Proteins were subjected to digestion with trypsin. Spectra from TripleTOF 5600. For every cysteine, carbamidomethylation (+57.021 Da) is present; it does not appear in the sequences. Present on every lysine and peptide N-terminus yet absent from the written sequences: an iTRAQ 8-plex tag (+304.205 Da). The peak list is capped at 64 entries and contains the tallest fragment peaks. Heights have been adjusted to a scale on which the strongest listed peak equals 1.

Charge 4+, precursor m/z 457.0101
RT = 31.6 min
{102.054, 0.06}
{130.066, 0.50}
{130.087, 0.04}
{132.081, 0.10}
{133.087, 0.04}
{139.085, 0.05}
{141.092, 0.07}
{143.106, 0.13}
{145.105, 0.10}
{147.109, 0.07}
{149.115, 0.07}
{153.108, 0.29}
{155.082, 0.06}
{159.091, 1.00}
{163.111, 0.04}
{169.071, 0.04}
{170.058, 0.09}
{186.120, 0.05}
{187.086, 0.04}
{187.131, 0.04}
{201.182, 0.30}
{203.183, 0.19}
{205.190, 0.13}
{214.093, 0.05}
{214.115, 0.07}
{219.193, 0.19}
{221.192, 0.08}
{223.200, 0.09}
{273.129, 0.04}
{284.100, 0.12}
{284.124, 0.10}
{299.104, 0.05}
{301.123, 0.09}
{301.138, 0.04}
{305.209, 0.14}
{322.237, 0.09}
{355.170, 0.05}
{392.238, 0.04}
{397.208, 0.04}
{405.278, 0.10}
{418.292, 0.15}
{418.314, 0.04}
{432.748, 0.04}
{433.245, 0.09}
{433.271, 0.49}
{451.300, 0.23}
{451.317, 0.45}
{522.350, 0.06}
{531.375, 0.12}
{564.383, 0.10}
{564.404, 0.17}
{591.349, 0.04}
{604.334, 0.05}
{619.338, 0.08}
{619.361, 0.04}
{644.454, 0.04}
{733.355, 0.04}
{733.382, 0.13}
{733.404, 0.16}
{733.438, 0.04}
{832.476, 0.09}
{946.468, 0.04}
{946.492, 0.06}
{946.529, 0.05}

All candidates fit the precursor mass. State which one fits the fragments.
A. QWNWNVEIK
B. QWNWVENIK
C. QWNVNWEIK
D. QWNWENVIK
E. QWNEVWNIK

Answer C: QWNVNWEIK. Matches among the b and y ions: 5 for A, 5 for B, 7 for C, 5 for D and 5 for E.

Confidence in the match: 99%
Fragment matches: imm. E 102.054, imm. W 159.091, a(1) 405.278, b(1) 433.271, y(1) 451.317, y(2) 564.404, a(2) 591.349, b(2) 619.361, b(3) 733.404, b(4) 832.476, b(5) 946.492